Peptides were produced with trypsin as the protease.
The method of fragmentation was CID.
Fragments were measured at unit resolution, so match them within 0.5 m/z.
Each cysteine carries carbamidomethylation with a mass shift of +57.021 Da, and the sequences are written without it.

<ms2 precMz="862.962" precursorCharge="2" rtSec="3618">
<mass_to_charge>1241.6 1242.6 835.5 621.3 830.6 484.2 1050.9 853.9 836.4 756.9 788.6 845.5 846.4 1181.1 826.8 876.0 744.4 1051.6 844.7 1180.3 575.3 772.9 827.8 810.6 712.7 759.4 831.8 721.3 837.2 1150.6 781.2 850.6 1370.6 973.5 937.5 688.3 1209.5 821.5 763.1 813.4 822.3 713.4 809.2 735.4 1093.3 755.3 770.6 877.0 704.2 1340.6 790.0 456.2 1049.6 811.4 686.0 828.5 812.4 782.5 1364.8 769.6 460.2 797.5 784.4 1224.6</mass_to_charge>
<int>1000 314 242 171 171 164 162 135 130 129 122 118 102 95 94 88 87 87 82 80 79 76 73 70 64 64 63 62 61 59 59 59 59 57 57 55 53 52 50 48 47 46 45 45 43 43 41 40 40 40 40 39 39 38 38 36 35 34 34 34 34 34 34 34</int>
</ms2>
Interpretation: VLAAEPGNLTALDVADR (prob. 98%)
PTMs: none
Monoisotopic mass: 1723.9105 Da
Matched intensity: 45%
Cleavages seen: 10 of 16
Order not shown by the fragments: V1-L2, P6-N8, L9-T10, A15-R17
Peak identities:
  460.2 y(4)
  575.3 y(5)
  688.3 y(6)
  759.4 y(7)
  973.5 y(9)
  1241.6 y(12)
  1370.6 y(13)
  686.0 y(13)^2
  721.3 y(14)^2
  756.9 y(15)^2
  484.2 b(5)
  1150.6 b(12)
  1364.8 b(14)
  1224.6 y(12)-17
  735.4 b(8)-17
  456.2 a(5)
  621.3 y(12)^2 or b(7)-17
  853.9 precursor-18^2
  1242.6 y(12) 13C